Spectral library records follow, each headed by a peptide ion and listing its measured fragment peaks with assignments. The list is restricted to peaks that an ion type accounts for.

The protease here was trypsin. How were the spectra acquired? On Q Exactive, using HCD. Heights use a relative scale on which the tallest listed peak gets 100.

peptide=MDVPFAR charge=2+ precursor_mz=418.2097
120.081	100	immonium F
158.093	16	y(1)-NH3
175.119	71	y(1)
219.080	17	a(2)
246.156	7	y(2)
247.074	39	b(2)
316.165	6	int(PFA)
393.223	11	y(3)
473.250	8	y(4)-NH3
490.277	61	y(4)
589.347	15	y(5)
704.372	11	y(6)
P(correct): 99%

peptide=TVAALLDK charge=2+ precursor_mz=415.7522
129.102	24	y(1)-H2O
130.086	8	y(1)-NH3
143.082	4	int(AA)
143.118	3	int(VA-CO)
147.113	12	y(1)
157.133	4	int(AL-CO)
171.113	2	int(VA)
173.128	100	a(2)
183.112	3	b(2)-H2O
185.128	4	int(AL)
199.180	2	int(LL-CO)
201.123	14	b(2)
227.175	1	int(LL)
242.150	1	int(VAA)
244.129	2	y(2)-H2O
256.165	21	int(AAL)
262.139	17	y(2)
342.202	4	int(LLD)
369.250	1	int(AALL)
375.224	9	y(3)
488.309	4	y(4)
559.346	3	y(5)
630.380	16	y(6)
729.451	1	y(7)
P(correct): 99%